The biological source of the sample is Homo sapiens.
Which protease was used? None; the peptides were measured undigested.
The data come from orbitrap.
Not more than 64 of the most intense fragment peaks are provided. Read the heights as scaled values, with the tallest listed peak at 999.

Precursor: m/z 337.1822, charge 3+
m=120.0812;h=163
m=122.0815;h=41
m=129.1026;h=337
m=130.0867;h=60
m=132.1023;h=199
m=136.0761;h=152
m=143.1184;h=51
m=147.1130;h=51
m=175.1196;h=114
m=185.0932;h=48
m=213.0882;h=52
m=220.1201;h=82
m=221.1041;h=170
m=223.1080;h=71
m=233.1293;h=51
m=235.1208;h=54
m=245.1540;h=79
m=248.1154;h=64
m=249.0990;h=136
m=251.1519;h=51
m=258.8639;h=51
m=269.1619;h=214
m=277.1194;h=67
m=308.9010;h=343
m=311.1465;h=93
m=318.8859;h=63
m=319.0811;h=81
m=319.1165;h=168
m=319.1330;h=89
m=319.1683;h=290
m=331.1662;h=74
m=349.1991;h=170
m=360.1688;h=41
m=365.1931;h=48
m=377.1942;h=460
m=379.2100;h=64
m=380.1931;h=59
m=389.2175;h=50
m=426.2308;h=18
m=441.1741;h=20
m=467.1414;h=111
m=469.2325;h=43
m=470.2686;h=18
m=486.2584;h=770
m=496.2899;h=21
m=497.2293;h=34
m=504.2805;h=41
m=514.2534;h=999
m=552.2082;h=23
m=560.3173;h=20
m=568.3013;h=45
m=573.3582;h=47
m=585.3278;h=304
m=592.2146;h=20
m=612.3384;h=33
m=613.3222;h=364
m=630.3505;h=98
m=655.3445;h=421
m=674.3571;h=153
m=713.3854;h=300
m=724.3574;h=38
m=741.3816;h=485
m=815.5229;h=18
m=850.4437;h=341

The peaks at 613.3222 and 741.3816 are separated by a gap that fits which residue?
The distance between the peaks is 128.0594, which fits the residue mass of glutamine (Q), 128.0586.

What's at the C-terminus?
The residue is leucine or isoleucine (L/I).

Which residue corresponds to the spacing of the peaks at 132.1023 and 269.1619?
gap=137.0596; residue=histidine (H); residue mass=137.0589

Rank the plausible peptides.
{"RYGHVQHL": 0.99}

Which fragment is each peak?
132.1023 = y1, 269.1619 = y2, 496.2899 = y4, 377.1942 = b3, 514.2534 = b4, 613.3222 = b5, 741.3816 = b6, 251.1519 = y2-H2O, 379.2100 = y3-H2O, 380.1931 = y3-NH3, 360.1688 = b3-NH3, 497.2293 = b4-NH3, 724.3574 = b6-NH3, 349.1991 = a3, 486.2584 = a4, 585.3278 = a5, 713.3854 = a6, 365.1931 = internal HVQ, 136.0761 = immonium Y

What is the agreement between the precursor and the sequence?
The deviation from the calculated m/z of 337.1824 is -0.6 ppm.

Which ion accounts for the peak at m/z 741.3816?
Assignment for m/z 741.3816: b6, i.e. the first 6 residues (RYGHVQ), charge 1+.

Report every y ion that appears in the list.
y1, y2 and y4.